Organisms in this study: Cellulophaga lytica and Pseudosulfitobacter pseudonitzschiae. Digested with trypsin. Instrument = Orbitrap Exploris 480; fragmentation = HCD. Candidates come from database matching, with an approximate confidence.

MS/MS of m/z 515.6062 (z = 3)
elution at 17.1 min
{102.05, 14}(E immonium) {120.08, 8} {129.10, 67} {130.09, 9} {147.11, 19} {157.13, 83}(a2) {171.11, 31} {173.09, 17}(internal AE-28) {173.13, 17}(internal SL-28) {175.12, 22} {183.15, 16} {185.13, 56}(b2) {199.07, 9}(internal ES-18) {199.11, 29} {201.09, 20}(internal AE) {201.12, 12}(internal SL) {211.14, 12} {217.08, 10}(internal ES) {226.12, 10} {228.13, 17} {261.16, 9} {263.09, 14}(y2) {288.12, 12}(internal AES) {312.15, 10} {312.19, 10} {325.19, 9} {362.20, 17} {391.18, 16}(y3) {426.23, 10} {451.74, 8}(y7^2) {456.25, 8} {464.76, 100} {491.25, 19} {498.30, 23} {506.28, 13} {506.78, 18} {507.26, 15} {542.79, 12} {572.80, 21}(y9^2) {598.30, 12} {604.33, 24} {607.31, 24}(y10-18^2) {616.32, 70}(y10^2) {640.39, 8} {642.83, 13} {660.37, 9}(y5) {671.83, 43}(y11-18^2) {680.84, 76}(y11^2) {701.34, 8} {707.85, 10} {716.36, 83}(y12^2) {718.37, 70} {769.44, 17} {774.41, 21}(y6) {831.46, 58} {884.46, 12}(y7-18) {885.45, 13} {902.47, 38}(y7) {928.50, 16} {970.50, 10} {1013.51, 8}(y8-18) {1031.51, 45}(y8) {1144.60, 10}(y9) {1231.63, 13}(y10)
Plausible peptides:
#1 LAESLEQNRLKDE (90%)
Elemental formula: C64H109N19O25
Calculated mass: 1543.7842 Da
Error: +8.1 ppm
Intensity explained: 50%
Cleavages seen: 10 of 12
Source protein: Methylmalonyl-CoA mutase (Celly_0245, F0RH42)
Species: Cellulophaga lytica
Stretches of unproven order: R9-L10, D12-E13